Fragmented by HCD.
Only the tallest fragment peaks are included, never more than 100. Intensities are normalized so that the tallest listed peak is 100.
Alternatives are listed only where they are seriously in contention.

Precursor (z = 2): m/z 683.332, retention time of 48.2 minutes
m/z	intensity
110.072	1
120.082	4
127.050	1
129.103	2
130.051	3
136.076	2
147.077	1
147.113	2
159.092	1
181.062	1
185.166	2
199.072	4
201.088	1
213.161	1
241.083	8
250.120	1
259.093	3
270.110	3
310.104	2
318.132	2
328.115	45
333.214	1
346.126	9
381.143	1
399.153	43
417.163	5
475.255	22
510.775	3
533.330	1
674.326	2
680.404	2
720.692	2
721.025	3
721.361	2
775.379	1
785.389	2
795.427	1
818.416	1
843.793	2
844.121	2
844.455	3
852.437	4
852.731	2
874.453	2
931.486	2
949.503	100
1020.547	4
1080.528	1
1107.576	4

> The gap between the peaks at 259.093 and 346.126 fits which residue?
With a residue mass of 87.032, serine (S) matches the gap of 87.033.

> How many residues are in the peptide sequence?
The peptide has 13 residues.

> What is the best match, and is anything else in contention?
(ac)-SESAPGDFSLSVK (confidence 0.99)

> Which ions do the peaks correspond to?
120.08	Imm-F
129.10	y(1)-H2O
130.05	b(1)
147.11	y(1)
241.08	b(2)-H2O
259.09	b(2)
270.11	internal PGD
318.13	a(3)
328.12	b(3)-H2O
333.21	y(3)
346.13	b(3)
399.15	b(4)-H2O
417.16	b(4)
475.26	y(9)(2+)
510.78	y(10)(2+)
533.33	y(5)
674.33	precursor-H2O(2+)
680.40	y(6)
795.43	y(7)
931.49	y(9)-H2O
949.50	y(9)
1020.55	y(10)
1107.58	y(11)

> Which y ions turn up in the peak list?
y1, y3, y5, y6, y7, y9, y10 and y11.

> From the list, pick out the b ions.
b1, b2, b3 and b4.

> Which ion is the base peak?
What appears at m/z 949.503 is y(9), namely the last 9 residues (PGDFSLSVK), charge 1+.